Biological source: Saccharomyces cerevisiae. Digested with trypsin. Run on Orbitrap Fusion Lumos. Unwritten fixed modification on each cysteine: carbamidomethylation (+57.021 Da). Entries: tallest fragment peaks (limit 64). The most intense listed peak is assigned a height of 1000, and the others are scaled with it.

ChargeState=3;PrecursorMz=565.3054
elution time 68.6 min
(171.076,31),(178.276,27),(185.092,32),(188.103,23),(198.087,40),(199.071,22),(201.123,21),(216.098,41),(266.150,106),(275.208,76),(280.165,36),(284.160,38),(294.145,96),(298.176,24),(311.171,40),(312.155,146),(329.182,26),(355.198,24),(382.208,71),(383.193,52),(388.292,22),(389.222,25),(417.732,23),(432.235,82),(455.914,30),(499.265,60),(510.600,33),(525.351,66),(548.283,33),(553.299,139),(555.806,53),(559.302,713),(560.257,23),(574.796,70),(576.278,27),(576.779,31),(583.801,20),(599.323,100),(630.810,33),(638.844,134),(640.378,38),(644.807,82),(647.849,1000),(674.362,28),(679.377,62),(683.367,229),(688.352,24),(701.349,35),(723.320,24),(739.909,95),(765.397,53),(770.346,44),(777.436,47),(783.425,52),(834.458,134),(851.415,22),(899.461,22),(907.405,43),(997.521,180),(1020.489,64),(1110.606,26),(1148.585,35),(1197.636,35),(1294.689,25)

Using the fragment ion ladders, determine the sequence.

The uncharged mass of the precursor at m/z 565.3054 (3+) is 1692.894 Da.

Starting from water plus a proton (19.018), the y series reads from the C-terminus:
y2 275.208: +256.190 = maybe K + K
y3 388.292: +113.084 = L/I
y4 525.351: +137.059 = H
y5 640.378: +115.027 = D
y6 777.436: +137.058 = H
y7 834.458: +57.022 = G
y8 997.521: +163.063 = Y
y9 1110.606: +113.085 = L/I
y10 1197.636: +87.030 = S
y11 1294.689: +97.053 = P
From: last y ion; to: whole peptide (MH+); difference: 399.21 = a gap, left open

b series, read from the N-terminus, starting from a proton (1.007):
b2 216.098: +215.091 = possibly N + T, or Q + S (order not shown)
b3 329.182: +113.084 = L/I

Between the cleavages of b 329.182 and y 1294.689, by the precursor mass: 71.04 = A

These steps get as far as <gap 215.091>LAPSLYGHDHL<gap 256.190>, leaving the gaps open. L stands for leucine or isoleucine, which have the same mass.

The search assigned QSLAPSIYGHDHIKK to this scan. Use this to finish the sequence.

- QS: calculated 215.091, observed 215.091
- KK: calculated 256.190, observed 256.190
Calculated mass 1692.895 Da; observed 1692.894 Da.

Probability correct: 99%
Explained peaks:
PS internal	185.09
a2	188.10
b2-H2O	198.09
b2-NH3	199.07
SL internal	201.12
b2	216.10
y2	275.21
PSI-H2O internal	280.17
PSI internal	298.18
b3-H2O	311.17
b3-NH3	312.16
b3	329.18
b4-H2O	382.21
b4-NH3	383.19
y3	388.29
y6^2+	389.22
y7^2+	417.73
y12^3+	455.91
y8^2+	499.27
y4	525.35
y9^2+	555.81
precursor-H2O^3+	559.30
b11-H2O^2+	576.28
b11-H2O^2+ iso1	576.78
y10^2+	599.32
y11-H2O^2+	638.84
y5	640.38
b12-H2O^2+	644.81
y11^2+	647.85
y12-H2O^2+	674.36
b7-H2O	679.38
y12^2+	683.37
b13-H2O^2+	701.35
y13^2+	739.91
b14-H2O^2+	765.40
y6	777.44
y14^2+	783.43
y7	834.46
b9-H2O	899.46
y8	997.52
y9	1110.61
y10	1197.64
y11	1294.69